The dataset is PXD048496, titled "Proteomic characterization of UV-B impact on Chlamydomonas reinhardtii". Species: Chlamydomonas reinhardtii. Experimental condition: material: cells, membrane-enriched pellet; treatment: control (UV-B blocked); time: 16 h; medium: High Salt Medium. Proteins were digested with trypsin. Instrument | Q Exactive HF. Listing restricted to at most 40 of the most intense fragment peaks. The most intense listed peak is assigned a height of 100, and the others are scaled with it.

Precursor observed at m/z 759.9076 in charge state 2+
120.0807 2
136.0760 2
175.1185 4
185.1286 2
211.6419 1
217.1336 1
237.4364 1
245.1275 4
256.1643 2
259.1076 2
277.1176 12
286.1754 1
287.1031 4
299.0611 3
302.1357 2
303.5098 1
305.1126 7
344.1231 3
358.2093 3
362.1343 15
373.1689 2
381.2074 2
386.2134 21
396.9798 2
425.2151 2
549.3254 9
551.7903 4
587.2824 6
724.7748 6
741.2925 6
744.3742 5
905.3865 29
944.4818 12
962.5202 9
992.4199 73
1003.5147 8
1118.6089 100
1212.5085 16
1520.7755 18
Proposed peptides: {"LATDPFLPDAFRR": "99%"}
Modifications: none
Theoretical neutral mass: 1517.7991 Da
Precursor error: +1.0 ppm
Explained intensity: 32%
Bonds covered: 6 of 12
Protein match: Uncharacterized protein (CHLRE_16g680000v5, A8J3U9)
Protein positions: 93-105
Taxon: Chlamydomonas reinhardtii
Measured neutral mass: 1517.801 Da
Fragment matches:
120.08 → F immonium
175.12 → y1
185.13 → b2
286.18 → b3
358.21 → int(PFL)
381.21 → y6++
549.33 → y4
744.37 → y6-NH3
1118.61 → y9